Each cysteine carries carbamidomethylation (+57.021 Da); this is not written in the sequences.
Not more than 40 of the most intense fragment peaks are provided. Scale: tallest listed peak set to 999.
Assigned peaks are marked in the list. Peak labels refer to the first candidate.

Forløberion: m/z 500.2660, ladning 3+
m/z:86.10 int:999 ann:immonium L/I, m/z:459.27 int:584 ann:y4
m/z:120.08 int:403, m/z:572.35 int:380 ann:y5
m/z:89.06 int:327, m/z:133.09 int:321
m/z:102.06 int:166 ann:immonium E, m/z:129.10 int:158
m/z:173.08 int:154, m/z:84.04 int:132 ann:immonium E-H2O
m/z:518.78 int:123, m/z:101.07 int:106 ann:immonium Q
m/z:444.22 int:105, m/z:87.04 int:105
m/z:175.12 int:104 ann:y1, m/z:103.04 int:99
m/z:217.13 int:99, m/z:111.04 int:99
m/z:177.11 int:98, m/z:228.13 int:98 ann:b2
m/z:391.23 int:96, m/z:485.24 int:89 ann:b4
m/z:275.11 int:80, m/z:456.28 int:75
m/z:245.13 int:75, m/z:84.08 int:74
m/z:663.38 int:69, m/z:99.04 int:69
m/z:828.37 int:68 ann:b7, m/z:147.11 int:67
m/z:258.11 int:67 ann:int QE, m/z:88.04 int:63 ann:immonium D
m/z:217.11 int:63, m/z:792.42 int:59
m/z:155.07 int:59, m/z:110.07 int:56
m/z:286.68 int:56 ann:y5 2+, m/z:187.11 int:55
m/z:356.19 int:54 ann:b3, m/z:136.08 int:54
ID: VQQEIDDVIGQVR
Estimated probability: 99%
Other contenders: n/a
Molecular formula: C63H107N19O23
Mass error: -1.7 ppm
Share of listed intensity explained: 49%
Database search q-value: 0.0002
Observed mass: 1497.776 Da
Order not shown by the fragments: V1-Q2, I5-D7, G10-V12

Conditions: Sample: Homo sapiens. Recorded for this sample: material: liver tissue; extract: insoluble fraction (RIPA pellet re-extraction). The proteins had been digested by trypsin. Acquisition details: instrument Q Exactive Plus, fragmentation HCD.